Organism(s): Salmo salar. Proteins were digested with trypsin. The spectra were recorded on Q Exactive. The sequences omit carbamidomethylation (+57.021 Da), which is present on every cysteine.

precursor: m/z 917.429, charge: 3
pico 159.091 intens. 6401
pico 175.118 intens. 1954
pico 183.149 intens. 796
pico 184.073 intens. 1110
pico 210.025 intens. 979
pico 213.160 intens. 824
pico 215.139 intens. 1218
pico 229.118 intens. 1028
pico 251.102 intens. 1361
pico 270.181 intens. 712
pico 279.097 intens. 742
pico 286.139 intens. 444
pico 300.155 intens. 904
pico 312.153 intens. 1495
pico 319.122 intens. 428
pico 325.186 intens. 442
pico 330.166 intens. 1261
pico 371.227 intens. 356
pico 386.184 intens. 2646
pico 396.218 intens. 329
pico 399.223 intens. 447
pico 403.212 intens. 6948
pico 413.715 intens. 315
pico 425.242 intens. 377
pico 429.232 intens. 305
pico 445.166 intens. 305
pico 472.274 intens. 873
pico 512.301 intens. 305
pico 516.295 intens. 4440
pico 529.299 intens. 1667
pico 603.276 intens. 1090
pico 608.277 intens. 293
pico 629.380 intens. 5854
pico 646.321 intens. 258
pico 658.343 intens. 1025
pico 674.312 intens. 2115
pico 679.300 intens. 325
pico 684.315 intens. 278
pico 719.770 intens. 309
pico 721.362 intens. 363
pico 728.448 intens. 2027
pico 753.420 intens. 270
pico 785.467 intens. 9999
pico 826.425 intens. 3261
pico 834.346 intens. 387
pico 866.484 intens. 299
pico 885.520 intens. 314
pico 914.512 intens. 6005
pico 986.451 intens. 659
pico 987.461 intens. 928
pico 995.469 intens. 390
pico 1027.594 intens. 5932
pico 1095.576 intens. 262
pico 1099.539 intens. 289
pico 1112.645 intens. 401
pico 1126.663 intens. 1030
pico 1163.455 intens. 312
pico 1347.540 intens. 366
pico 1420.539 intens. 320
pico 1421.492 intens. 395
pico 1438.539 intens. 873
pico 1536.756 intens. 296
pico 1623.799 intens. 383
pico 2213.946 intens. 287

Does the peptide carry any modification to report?
None to report.

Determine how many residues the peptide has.
24 residues in total.

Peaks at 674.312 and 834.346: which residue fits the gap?
gap=160.034; residue=cysteine (C) with carbamidomethylation; residue mass=160.031

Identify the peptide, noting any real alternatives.
DYGGPLACQNSDCWVLEGVIIPMR
Reliability: confident
Competing matches: none in contention

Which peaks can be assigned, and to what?
immonium W (159.091); y1 (175.118); internal VL (213.160); a2 (251.102); internal GVI (270.181); b2 (279.097); internal EGV (286.139); internal LEG (300.155); internal GGPL (325.186); y3-NH3 (386.184); internal VLEG (399.223); y3 (403.212); internal QNSD (445.166); y4 (516.295); b6 (603.276); y5 (629.380); a7 (646.321); b7 (674.312); internal PLACQN (684.315); y6 (728.448); y7 (785.467); b8 (834.346); y8 (914.512); y9 (1027.594); y10 (1126.663); b13 (1438.539)

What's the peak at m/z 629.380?
m/z 629.380 is due to y5, that is, the last 5 residues (IIPMR), charge 1+.

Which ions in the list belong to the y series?
y1, y3, y4, y5, y6, y7, y8, y9 and y10.

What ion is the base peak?
m/z: 785.467 | Ion: y7 | Description: the last 7 residues (GVIIPMR), charge 1+